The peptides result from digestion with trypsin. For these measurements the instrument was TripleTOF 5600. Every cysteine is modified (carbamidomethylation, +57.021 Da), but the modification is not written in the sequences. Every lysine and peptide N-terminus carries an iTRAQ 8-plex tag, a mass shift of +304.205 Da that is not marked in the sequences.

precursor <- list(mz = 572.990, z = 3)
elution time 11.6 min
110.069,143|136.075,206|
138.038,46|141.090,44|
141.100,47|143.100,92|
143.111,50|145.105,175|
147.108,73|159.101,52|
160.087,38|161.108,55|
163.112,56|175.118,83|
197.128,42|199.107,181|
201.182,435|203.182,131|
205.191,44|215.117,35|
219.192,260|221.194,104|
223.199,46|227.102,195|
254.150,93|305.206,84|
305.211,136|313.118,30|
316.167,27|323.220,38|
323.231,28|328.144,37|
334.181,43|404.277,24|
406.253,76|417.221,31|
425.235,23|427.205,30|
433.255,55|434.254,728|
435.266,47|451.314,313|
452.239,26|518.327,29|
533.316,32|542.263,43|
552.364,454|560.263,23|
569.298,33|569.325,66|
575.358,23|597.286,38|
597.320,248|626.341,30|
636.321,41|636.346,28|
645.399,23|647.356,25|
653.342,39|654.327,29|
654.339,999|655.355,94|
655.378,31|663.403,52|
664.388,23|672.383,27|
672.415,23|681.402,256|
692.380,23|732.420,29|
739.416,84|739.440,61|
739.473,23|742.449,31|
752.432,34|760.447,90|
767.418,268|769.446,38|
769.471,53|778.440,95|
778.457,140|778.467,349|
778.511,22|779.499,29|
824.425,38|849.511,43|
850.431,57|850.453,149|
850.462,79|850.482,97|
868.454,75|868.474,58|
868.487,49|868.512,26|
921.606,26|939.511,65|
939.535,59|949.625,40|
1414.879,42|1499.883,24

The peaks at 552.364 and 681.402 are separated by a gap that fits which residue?
The peaks are 129.038 apart, matching glutamate (E) with residue mass 129.043.

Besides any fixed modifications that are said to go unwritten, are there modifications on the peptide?
No.

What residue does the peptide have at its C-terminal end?
Lysine (K).

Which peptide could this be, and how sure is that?
EYGITAPETK, high, 99%

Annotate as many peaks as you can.
451.314 y1 +K, 552.364 y2 +T, 681.402 y3 +E, 778.457 y4 +P, 849.511 y5 +A, 434.254 b1 +E, 597.320 b2 +Y, 654.339 b3 +G, 767.418 b4 +I, 868.474 b5 +T, 939.511 b6 +A, 663.403 y3-H2O, 664.388 y3-NH3, 760.447 y4-H2O, 636.321 b3-H2O, 850.462 b5-H2O, 406.253 a1, 569.325 a2, 626.341 a3, 199.107 PE-CO internal, 227.102 PE internal, 136.075 Y immonium, 305.211 whole tag

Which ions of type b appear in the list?
b1, b2, b3, b4, b5 and b6.

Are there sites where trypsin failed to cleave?
No, none.

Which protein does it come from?
glycine--tRNA ligase (Ahy_B01g051710, A0A445AMK7), residues 67 to 76 (other genes whose proteins hold it: 1).

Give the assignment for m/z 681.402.
m/z: 681.402 | Ion: y3 | Description: the last 3 residues (ETK), charge 1+